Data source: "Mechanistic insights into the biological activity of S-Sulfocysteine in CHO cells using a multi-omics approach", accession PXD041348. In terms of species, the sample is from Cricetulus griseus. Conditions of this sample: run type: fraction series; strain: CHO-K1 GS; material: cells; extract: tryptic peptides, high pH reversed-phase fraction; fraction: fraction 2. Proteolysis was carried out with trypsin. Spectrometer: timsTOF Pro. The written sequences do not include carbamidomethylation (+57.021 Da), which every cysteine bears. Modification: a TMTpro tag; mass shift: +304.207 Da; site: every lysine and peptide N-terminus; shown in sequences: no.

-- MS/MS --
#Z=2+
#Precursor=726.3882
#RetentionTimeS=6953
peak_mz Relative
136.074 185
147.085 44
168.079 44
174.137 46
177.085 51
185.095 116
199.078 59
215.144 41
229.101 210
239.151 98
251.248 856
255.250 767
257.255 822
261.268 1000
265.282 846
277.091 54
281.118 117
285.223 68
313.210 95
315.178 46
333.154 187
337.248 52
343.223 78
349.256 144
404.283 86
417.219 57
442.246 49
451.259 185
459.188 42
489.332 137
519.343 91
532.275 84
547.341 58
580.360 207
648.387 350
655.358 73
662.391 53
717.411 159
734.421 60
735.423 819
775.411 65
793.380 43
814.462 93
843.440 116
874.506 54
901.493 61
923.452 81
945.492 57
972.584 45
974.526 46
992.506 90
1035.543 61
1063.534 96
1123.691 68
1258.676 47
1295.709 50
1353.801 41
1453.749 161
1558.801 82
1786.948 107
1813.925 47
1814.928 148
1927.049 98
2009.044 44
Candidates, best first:
#1 LTESPCALVAS, very high
Chemical formula: C56[13C]7H107N13[15N]2O21S | Mass error: -3.0 ppm | Share of listed intensity explained: 18% | Backbone bonds with an ion: 6 of 10 | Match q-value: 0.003 | Source protein: Endoplasmin (Hsp90b1, G3HQM6) | Organism: Cricetulus griseus | Observed mass: 1450.762 Da
Peaks accounted for: 177.085 = y2; 519.343 = b2; 648.387 = b3; 735.423 = b4; 992.506 = b6; 1063.534 = b7; 717.411 = b4-H2O; 814.462 = b5-H2O; 1035.543 = a7